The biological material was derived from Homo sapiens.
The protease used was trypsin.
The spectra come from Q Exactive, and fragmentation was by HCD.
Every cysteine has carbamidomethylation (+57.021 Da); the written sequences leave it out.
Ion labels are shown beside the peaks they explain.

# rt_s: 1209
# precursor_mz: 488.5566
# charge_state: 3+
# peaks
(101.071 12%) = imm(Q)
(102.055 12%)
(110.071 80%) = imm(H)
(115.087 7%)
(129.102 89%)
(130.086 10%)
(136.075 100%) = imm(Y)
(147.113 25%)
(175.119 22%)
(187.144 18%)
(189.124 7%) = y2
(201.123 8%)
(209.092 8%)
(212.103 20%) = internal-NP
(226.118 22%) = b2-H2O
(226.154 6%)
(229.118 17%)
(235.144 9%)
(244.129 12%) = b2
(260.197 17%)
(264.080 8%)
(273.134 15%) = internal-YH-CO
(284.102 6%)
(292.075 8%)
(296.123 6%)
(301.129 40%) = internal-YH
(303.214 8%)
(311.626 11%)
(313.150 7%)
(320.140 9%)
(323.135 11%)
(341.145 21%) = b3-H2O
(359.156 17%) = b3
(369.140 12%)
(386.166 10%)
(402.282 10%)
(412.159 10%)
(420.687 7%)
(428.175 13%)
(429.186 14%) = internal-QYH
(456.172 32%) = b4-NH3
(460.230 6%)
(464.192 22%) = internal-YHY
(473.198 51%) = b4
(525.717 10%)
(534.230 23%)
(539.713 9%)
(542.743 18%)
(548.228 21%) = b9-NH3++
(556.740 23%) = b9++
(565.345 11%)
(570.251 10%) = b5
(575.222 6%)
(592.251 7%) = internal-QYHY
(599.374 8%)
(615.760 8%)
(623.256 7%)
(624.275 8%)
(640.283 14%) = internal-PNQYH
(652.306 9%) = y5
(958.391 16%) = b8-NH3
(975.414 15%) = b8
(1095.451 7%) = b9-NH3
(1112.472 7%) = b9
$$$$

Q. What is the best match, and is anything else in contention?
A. DKDNPNQYHYVA (very high, 99%)

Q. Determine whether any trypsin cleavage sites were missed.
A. 1, namely after K2.

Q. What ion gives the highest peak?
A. m/z 136.075 is labelled imm(Y), which refers to the immonium ion of tyrosine.

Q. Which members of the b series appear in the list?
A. b2, b3, b4, b5, b8 and b9.